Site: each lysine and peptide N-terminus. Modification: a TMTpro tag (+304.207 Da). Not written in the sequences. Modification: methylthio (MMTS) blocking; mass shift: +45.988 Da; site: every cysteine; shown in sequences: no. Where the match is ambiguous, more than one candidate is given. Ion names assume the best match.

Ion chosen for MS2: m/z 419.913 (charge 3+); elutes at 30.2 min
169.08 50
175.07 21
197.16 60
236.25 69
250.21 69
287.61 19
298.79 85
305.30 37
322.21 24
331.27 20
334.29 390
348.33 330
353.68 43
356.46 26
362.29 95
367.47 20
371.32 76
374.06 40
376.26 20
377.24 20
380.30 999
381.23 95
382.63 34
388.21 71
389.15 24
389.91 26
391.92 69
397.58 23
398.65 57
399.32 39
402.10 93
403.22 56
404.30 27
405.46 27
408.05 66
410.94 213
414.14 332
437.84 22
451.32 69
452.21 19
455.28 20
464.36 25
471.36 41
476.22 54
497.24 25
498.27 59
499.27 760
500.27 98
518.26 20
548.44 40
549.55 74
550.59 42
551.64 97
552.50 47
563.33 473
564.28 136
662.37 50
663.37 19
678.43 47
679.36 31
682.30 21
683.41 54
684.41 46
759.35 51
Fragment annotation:
m/z 175.07: y1 +R
m/z 476.22: y4 +TLS
m/z 563.33: y5 +S
m/z 662.37: y6 +V
m/z 759.35: y7 +P
m/z 380.30: y7^2+
m/z 362.29: b1 +G
m/z 499.27: b2 +H
m/z 298.79: b3^2+ +P
m/z 348.33: b4^2+ +V
m/z 334.29: a1
m/z 471.36: a2
m/z 414.14: precursor-H2O^3+
m/z 500.27: b2 iso1
m/z 564.28: y5 iso1
m/z 663.37: y6 iso1
Proposed sequence: GHPVSTLSR
Estimated confidence: 98%
Runners-up: n/a
PTMs: only the fixed ones
Elemental formula: C48[13C]7H93N15[15N]2O16
Monoisotopic mass: 1256.7162 Da
Explained intensity: 63%
Backbone bonds with an ion: 6 of 8
Organism: Homo sapiens
Order not shown by the fragments: T6-S8

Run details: Taxon: Homo sapiens. Sample conditions: strain: neuroblastoma cell line expressing inducible ALK-BirA*; material: cells; extract: streptavidin pull-down of biotinylated proteins. Digest: trypsin. Instrument used: Orbitrap Fusion Lumos. Fragmentation used: CID. MS2 resolution: low (0.5 m/z tolerance).